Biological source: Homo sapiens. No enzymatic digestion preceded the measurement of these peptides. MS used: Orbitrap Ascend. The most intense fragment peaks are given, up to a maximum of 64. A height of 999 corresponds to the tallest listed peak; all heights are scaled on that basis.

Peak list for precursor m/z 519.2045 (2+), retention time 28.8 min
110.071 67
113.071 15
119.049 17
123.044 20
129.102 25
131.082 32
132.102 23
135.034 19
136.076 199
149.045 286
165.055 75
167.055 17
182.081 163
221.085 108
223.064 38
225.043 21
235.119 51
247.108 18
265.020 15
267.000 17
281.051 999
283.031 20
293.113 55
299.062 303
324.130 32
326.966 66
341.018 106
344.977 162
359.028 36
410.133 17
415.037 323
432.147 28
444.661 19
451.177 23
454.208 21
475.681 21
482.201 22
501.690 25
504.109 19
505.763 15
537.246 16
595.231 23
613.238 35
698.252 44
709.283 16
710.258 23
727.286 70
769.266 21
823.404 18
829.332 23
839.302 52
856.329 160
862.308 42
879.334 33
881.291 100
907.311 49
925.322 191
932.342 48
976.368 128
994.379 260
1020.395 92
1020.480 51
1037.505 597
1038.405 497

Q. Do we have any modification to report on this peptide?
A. Nope.

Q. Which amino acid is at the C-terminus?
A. The residue is tyrosine (Y).

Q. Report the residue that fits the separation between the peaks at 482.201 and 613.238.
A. The spacing of 131.037 matches methionine (M), whose residue mass is 131.040.

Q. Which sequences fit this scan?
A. GTDAHMNEY (prob. 99%)

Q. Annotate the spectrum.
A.
H immonium	110.071
a2	131.082
Y immonium	136.076
y1	182.081
y2-H2O	293.113
a5	454.208
b5	482.201
b6-H2O	595.231
b6	613.238
b7-NH3	710.258
b7	727.286
b8-NH3	839.302
b8	856.329
y7-NH3	862.308
y7	879.334

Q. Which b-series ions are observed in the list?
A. b5, b6, b7 and b8.

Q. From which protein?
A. Xaa-Pro aminopeptidase 2 (XPNPEP2, O43895), residues 73 to 81.

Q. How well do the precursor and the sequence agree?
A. The error is +2.3 ppm, given a calculated m/z of 519.2033.

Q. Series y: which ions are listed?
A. y1 and y7.